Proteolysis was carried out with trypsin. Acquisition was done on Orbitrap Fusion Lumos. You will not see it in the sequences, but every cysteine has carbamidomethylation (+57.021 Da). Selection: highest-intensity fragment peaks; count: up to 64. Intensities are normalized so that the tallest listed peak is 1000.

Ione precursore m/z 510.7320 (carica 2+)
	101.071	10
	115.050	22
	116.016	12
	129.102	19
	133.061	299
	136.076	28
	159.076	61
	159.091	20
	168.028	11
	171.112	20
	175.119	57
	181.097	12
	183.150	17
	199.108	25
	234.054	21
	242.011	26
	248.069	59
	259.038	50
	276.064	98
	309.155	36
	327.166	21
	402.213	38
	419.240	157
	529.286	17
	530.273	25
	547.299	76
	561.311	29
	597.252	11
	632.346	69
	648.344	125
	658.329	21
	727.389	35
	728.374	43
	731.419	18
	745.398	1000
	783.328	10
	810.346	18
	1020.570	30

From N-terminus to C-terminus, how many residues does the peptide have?
8 amino acid residues.

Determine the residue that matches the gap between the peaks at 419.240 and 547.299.
A difference of 128.059 is observed; it matches glutamine (Q), residue mass 128.059.

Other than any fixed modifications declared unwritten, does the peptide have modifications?
No modifications to list.

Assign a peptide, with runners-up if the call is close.
DCPTQPFR, probability 0.99

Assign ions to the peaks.
101.071 is imm(Q), 171.112 is PT-CO internal, 175.119 is y(1)+, 181.097 is PT-H2O internal, 199.108 is PT internal, 248.069 is a(2)+, 276.064 is b(2)+, 309.155 is PTQ-H2O internal, 327.166 is PTQ internal, 402.213 is y(3)-NH3+, 419.240 is y(3)+, 529.286 is y(4)-H2O+, 530.273 is y(4)-NH3+, 547.299 is y(4)+, 648.344 is y(5)+, 727.389 is y(6)-H2O+, 728.374 is y(6)-NH3+, 745.398 is y(6)+

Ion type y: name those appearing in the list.
y1, y3, y4, y5 and y6.

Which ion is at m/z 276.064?
The ion at m/z 276.064 is b(2)+, corresponding to the first 2 residues (DC), charge 1+.